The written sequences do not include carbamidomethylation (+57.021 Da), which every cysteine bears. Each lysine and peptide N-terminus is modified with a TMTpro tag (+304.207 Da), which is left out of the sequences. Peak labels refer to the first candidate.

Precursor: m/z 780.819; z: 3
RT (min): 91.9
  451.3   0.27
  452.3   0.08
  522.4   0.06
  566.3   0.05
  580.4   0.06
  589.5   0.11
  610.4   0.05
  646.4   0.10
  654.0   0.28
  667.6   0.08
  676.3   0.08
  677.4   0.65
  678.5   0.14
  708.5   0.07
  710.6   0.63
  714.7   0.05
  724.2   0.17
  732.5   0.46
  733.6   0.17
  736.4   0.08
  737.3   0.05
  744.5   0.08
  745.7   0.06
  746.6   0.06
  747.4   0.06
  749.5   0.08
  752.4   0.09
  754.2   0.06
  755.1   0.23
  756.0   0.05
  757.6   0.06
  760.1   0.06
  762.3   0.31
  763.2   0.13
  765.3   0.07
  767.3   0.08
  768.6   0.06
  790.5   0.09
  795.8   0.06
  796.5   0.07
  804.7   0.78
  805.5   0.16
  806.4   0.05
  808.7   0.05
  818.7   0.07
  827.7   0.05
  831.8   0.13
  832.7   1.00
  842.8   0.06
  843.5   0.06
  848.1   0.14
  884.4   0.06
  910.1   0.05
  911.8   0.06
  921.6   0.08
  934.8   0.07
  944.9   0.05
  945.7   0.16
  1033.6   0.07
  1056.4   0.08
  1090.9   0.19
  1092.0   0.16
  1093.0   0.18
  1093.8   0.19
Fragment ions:
m/z 451.3: y1
m/z 580.4: y2
m/z 677.4: y3
m/z 790.5: y4
m/z 921.6: y5
m/z 848.1: y9^2
m/z 646.4: b3
m/z 589.5: b5^2
m/z 654.0: b6^2
m/z 710.6: b7^2
m/z 832.7: b9^2
m/z 945.7: b11^2
m/z 452.3: y1 iso1
m/z 678.5: y3 iso1
Best candidate: LLDKVELMLPEK 0.99
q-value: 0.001
Protein: Mitochondrial pyruvate carrier 2 (MPC2, O95563)
Location: 16-27
Organism: Homo sapiens
Measured neutral mass: 2339.435 Da
Order not fixed by the main ion series: L1-D3, K4-V5

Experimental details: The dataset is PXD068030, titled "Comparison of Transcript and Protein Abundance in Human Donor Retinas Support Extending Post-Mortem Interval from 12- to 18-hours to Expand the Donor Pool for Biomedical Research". The sample was prepared from Homo sapiens. Sample details: material: retina (macular punch inferior to fovea); mixed in multiplex: post-mortem interval 12 h and 18 h, 7 donors; fraction: high pH fraction 34% acetonitrile. The sample was digested using trypsin. Spectra were recorded on Orbitrap Eclipse using CID fragmentation. The fragment scans are low resolution (about ±0.5 m/z).